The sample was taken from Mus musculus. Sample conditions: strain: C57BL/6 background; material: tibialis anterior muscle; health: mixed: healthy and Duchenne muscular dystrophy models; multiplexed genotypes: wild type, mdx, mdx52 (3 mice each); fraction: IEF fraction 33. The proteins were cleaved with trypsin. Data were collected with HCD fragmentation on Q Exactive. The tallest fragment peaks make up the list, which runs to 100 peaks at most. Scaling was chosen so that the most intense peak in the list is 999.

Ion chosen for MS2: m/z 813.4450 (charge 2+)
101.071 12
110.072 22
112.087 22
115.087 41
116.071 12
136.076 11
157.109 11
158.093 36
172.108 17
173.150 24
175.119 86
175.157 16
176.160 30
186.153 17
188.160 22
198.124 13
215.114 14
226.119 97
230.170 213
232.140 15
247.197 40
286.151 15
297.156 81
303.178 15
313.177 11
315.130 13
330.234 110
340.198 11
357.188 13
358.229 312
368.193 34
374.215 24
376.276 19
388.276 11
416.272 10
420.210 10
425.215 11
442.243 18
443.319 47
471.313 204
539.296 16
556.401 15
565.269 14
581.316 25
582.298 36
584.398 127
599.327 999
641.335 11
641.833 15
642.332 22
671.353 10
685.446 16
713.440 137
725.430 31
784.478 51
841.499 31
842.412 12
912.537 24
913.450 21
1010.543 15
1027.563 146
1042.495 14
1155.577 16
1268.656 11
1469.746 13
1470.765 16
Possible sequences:
1. (+229.16)-QLLEAGADPQAAGR: 99%
Mods: a TMT 6/10/11-plex tag on the N-terminus
Chemical formula: C66[13C]4H117N20[15N]O23
Calculated monoisotopic mass: 1624.8736 Da
Error: +1.2 ppm
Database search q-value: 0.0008
From protein: Ankyrin repeat and SOCS box protein 16 (Asb16, Q8VHS5)
Position in protein: 269-282
Organism: Mus musculus
Precursor neutral mass: 1624.875 Da
Residues whose order the peaks leave open: P9-Q10
Fragment matches: y_1 175.12, y_2 232.14, y_3 303.18, y_4 374.22, y_6 599.33, y_9 842.41, y_10 913.45, y_11 1042.50, y_12 1155.58, y_13 1268.66, b_1 358.23, b_2 471.31, b_3 584.40, b_4 713.44, b_5 784.48, b_6 841.50, b_7 912.54, b_8 1027.56, y_1-H2O 157.11, y_1-NH3 158.09, y_2-NH3 215.11, y_3-NH3 286.15, y_4-NH3 357.19, y_6-NH3 582.30, b_8-NH3 1010.54, a_1 330.23, a_2 443.32, a_3 556.40, a_4 685.45, int(PQ-CO) 198.12, int(PQ) 226.12, int(PQA) 297.16, int(AGAD) 315.13, int(PQAA) 368.19, int(PQAAG) 425.22, immonium Q 101.07, immonium R-NH3 112.09, cleaved tag 230.17